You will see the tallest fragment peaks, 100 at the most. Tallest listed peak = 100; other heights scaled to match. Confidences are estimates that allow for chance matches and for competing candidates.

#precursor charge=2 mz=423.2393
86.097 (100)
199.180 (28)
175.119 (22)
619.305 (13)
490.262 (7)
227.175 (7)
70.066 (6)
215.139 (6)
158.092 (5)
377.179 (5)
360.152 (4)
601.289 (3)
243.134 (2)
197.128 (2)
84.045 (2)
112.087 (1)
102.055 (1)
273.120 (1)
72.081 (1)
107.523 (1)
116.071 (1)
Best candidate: LLEISDR
Confidence in the match: secure, 98%
Alternatives: none
Elemental formula: C36H64N10O13; Explained intensity: 95%; Backbone bonds with an ion: 4 of 6; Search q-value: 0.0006; Residues whose order the peaks leave open: S5-D6
Ions assigned:
ion	m/z
imm L/I	86.097
a2	199.180
y1	175.119
y5	619.305
y4	490.262
b2	227.175
internal LE-CO	215.139
y1-NH3	158.092
y3	377.179
y3-NH3	360.152
y5-H2O	601.289
internal LE	243.134
imm E-H2O	84.045
imm R-NH3	112.087
imm E	102.055
y2-NH3	273.120

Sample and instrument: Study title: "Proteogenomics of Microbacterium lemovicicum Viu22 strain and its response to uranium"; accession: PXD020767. The material is from Microbacterium sp. LEw-1055. Recorded for this sample: strain: Viu22. Protease used: trypsin. Instrument used: Q Exactive HF.